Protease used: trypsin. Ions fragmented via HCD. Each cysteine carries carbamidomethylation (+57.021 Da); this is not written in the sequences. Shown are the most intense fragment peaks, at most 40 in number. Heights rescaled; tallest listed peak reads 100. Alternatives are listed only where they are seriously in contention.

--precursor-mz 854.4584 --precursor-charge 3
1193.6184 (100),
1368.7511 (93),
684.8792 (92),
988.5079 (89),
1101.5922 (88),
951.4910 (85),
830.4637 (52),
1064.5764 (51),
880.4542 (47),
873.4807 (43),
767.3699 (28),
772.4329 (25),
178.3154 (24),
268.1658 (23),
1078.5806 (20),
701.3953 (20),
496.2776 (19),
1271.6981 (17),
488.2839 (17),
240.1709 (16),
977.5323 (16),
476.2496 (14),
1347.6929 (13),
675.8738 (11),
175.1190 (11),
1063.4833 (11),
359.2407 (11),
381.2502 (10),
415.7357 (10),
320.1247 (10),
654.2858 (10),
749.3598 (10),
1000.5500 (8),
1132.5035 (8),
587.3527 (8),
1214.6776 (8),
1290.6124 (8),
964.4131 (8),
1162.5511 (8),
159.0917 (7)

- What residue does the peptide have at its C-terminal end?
  That is arginine (R).

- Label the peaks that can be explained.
  175.12: y1; 268.17: int PGI; 359.24: y3; 381.25: int PGIL; 476.25: b9++; 488.28: y4; 496.28: int PGILD; 587.35: y5; 654.29: b6; 675.87: y13-H2O++; 684.88: y13++; 701.40: y6; 749.36: b7-H2O; 767.37: b7; 772.43: y7; 873.48: y8; 880.45: b8; 951.49: b9; 988.51: y9; 1064.58: b10; 1101.59: y10; 1193.62: b11; 1214.68: y11; 1271.70: y12; 1347.69: b13; 1368.75: y13

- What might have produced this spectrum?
  * DLSHNSLLALEPGILDTANVEALR, probability 99%